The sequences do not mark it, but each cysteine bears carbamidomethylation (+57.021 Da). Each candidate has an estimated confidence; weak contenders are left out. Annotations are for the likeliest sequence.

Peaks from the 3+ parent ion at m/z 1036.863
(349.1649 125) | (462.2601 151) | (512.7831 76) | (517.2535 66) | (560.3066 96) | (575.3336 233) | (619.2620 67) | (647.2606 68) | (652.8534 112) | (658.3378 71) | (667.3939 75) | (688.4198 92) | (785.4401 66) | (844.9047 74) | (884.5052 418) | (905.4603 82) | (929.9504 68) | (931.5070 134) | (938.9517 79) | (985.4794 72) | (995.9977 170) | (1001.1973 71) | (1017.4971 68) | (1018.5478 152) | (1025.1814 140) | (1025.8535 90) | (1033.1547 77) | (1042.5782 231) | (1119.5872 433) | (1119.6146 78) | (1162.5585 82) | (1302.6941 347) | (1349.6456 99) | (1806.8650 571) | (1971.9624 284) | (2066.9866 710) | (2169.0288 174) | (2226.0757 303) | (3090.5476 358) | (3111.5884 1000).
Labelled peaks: y3+ 349.1649, y4+ 462.2601, y5+ 575.3336, y6+ 688.4198, y8+ 931.5070, y9+ 1018.5478, y10+ 1119.5872, y10++ 560.3066, y16+ 1806.8650, y17++ 985.4794, y18+ 2066.9866, y21++ 1162.5585, b7+ 785.4401, b8+ 884.5052, b10+ 1042.5782, b12+ 1302.6941, b15++ 844.9047, b17++ 938.9517, b10-H2O++ 512.7831, b17-H2O++ 929.9504, b18-H2O+ 1971.9624
Best hit: SLVIKDEVGTPYPCESTITSDQLILDSK - very strong, 99%
Modifications: only the fixed ones; Molecular formula: C135H222N32O49S; Calculated mass: 3107.5584 Da; Bond coverage: 14 of 27; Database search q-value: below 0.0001; From protein: Lipocalin-like domain-containing protein (SAMN05444388_110153, A0A1M5SW54); Residues: 106-133; Species: Flavobacterium johnsoniae; Order not shown by the fragments: S1-E7, G9-T10, P13-E15, S16-T17, D21-Q22, D26-K28

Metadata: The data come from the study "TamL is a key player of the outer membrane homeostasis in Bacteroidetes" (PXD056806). This sample is of Flavobacterium johnsoniae origin. Outer membrane or OMV proteins digested by FASP with trypsin; nanoLC (C18 Aurora 25 cm, 60 min gradient) on timsTOF Pro with DDA-PASEF. Recorded for this sample: medium: CYE medium. Proteolysis was carried out with trypsin. Spectrometer: timsTOF Pro.